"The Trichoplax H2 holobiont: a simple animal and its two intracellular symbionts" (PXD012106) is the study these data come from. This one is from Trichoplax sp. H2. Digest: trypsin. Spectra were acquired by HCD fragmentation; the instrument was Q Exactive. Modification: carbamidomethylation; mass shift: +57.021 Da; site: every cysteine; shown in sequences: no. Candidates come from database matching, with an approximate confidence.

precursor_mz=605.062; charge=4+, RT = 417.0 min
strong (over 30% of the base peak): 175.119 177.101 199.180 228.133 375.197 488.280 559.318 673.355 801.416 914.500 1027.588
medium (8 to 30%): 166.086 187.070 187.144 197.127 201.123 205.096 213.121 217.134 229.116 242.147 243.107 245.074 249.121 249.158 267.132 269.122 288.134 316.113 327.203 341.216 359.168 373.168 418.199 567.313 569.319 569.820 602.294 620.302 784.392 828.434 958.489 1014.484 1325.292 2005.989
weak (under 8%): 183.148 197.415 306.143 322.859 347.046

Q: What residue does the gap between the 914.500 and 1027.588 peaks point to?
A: Subtraction gives 113.088, which matches the residue mass of leucine or isoleucine (L/I) (113.084).

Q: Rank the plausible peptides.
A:
1) GFTASGVEGEEVVQLLQNALAER | confident

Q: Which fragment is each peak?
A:
y1 +R 175.119
y3 +AE 375.197
y4 +L 488.280
y5 +A 559.318
y6 +N 673.355
y7 +Q 801.416
y8 +L 914.500
y9 +L 1027.588
b2 +GF 205.096
b3 +T 306.143
b7 620.302
y7-NH3 784.392
y10-H2O++ 569.319
y10-NH3++ 569.820
b3-H2O 288.134
b4-H2O 359.168
b7-H2O 602.294
a2 177.101
internal EG 187.070
internal VE-CO 201.123
internal VQ 228.133
internal VE 229.116
internal QL 242.147
internal QN 243.107
internal FT 249.121
internal EGE 316.113
internal VVQ 327.203
internal VQL 341.216
internal SGVE 373.168

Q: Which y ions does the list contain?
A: y1, y3, y4, y5, y6, y7, y8 and y9.

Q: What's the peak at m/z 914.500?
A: m/z 914.500 is identified as y8, representing the last 8 residues (LQNALAER), charge 1+.